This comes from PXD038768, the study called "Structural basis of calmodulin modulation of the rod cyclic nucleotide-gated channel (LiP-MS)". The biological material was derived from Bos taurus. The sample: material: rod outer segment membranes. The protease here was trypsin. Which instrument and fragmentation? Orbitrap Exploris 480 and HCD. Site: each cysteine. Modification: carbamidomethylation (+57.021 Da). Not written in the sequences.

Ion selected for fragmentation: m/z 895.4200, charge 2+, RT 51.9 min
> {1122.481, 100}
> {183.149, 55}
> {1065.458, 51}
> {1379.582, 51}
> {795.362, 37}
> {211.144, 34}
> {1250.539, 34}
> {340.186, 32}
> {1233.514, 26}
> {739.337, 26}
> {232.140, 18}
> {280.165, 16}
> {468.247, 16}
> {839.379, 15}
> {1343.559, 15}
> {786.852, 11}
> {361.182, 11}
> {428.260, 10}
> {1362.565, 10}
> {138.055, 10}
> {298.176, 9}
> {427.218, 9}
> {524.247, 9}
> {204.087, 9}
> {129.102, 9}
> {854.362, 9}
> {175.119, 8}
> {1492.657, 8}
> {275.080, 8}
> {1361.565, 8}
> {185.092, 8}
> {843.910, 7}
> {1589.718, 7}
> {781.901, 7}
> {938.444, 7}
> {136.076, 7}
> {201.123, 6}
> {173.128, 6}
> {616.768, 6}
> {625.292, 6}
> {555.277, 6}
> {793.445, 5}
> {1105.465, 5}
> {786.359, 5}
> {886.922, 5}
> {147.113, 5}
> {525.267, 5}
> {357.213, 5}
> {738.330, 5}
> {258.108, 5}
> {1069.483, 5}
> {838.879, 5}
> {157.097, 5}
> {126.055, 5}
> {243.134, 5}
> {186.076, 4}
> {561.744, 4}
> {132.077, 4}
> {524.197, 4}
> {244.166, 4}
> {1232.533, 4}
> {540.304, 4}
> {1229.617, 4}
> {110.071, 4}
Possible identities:
1. ISPIEQGPNDNTYEGR - near certain
Mods: none | Calculated mass: 1788.8279 Da | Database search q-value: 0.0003 | Protein: Chloride channel CLIC-like protein 1 (CLCC1, Q1LZF8) | Residues: 404-419 | Organism: Bos taurus | Neutral mass: 1788.825 Da | Termini: one end was not made by the enzyme | Stretches of unproven order: P8-N9
Marked peaks:
> {1122.481, 100} (y10)
> {183.149, 55} (PI-CO internal)
> {1065.458, 51} (y9)
> {1379.582, 51} (y12)
> {795.362, 37} (y14²⁺)
> {211.144, 34} (PI internal)
> {1250.539, 34} (y11)
> {340.186, 32} (PIE internal)
> {1233.514, 26} (y11-NH3)
> {739.337, 26} (y6)
> {232.140, 18} (y2)
> {280.165, 16} (b3-H2O)
> {468.247, 16} (PIEQ internal)
> {839.379, 15} (?)
> {1343.559, 15} (?)
> {786.852, 11} (y14-NH3²⁺)
> {361.182, 11} (y3)
> {428.260, 10} (?)
> {1362.565, 10} (y12-NH3)
> {138.055, 10} (?)
> {298.176, 9} (b3)
> {427.218, 9} (SPIE internal)
> {524.247, 9} (y4)
> {204.087, 9} (?)
> {129.102, 9} (?)
> {854.362, 9} (y7)
> {175.119, 8} (y1)
> {1492.657, 8} (y13)
> {275.080, 8} (?)
> {1361.565, 8} (y12-H2O)
> {185.092, 8} (SP internal)
> {843.910, 7} (?)
> {1589.718, 7} (y14)
> {781.901, 7} (?)
> {938.444, 7} (?)
> {136.076, 7} (immonium Y)
> {201.123, 6} (b2)
> {173.128, 6} (a2)
> {616.768, 6} (y11-H2O²⁺)
> {625.292, 6} (y5)
> {555.277, 6} (?)
> {793.445, 5} (?)
> {1105.465, 5} (?)
> {786.359, 5} (y14-H2O²⁺)
> {886.922, 5} (?)
> {147.113, 5} (?)
> {525.267, 5} (PIEQG internal)
> {357.213, 5} (?)
> {738.330, 5} (y13-NH3²⁺)
> {258.108, 5} (EQ internal)
> {1069.483, 5} (?)
> {838.879, 5} (y15²⁺)
> {157.097, 5} (SP-CO internal)
> {126.055, 5} (?)
> {243.134, 5} (IE internal)
> {186.076, 4} (?)
> {561.744, 4} (y10²⁺)
> {132.077, 4} (?)
> {524.197, 4} (?)
> {244.166, 4} (?)
> {1232.533, 4} (y11-H2O)
> {540.304, 4} (b5)
> {1229.617, 4} (?)
> {110.071, 4} (?)